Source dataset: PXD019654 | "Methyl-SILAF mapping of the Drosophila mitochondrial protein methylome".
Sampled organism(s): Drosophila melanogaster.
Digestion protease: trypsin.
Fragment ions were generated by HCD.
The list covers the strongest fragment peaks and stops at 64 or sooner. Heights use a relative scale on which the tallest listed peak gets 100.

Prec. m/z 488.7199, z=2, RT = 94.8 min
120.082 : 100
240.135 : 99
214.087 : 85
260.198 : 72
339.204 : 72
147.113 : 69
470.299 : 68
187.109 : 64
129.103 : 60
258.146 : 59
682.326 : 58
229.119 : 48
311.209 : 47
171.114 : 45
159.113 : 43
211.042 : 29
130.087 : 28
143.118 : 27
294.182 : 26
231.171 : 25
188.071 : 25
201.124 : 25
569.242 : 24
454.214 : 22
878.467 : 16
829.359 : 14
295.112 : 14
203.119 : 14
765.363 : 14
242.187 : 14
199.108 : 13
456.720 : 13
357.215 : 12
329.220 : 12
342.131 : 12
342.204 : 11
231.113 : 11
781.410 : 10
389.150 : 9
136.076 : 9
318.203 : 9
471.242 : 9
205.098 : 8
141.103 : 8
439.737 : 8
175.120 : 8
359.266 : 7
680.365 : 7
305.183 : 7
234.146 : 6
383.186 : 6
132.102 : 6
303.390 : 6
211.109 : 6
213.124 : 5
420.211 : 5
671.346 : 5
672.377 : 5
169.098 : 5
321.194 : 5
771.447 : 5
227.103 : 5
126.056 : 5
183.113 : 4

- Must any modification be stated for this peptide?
  Yes, this peptide carries oxidation on M2 and carbamidomethylation on C5.

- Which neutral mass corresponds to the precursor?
  Mass (neutral) 975.425 Da, computed as (m/z − 1.00728) × 2.

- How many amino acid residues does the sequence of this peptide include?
  A total of 7 residues.

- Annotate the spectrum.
  y(1) +K 147.113, y(2) +F 294.182, y(3) +C[Carbamidomethyl] 454.214, y(4) +D 569.242, y(5) +I 682.326, y(6) +M[Oxidation] 829.359, b(2) +FM[Oxidation] 295.112, y(1)-H2O 129.103, y(1)-NH3 130.087, y(6)-CH4SO 765.363, b(2)-CH4SO 231.113, prec-CH4SO++ 456.720, int IDC[Carbamidomethyl] 389.150, Imm-F 120.082

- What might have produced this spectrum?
  FM[Oxidation]IDC[Carbamidomethyl]FK [confident, 99%]